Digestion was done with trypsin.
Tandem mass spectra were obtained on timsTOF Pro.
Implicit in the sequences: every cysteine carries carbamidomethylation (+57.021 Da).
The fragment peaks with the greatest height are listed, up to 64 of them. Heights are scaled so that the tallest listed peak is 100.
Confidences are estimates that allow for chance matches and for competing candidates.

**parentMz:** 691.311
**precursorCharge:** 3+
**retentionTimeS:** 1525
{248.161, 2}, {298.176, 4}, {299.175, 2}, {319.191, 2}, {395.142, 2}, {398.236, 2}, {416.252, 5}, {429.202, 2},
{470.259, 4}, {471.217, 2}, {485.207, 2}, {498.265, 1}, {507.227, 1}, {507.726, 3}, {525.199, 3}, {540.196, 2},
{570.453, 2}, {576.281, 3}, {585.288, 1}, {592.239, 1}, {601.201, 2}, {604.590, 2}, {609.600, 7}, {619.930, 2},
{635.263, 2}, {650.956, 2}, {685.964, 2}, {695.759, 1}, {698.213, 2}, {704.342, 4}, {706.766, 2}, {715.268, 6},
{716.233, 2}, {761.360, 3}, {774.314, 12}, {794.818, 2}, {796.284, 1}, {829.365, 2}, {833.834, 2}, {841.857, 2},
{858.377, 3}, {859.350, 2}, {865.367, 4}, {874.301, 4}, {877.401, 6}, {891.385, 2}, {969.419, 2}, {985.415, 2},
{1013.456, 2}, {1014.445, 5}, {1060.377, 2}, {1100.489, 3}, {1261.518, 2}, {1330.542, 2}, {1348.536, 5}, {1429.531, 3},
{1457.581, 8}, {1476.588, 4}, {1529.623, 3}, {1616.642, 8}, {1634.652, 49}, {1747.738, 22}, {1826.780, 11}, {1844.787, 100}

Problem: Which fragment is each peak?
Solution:
248.161  y2
298.176  int PLS
398.236  y4-H2O
416.252  y4
507.227  y9²⁺
576.281  y5
585.288  int PLSAES
704.342  y6
761.360  y7
774.314  y14²⁺
858.377  y8-H2O
865.367  y16-H2O²⁺
1013.456  y9
1100.489  y10
1476.588  y13
1529.623  y14-H2O
1616.642  y15-H2O
1634.652  y15
1747.738  y16
1826.780  y17-H2O
1844.787  y17

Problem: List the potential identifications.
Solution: NIPLSAESCSHDGQCPATK, 99%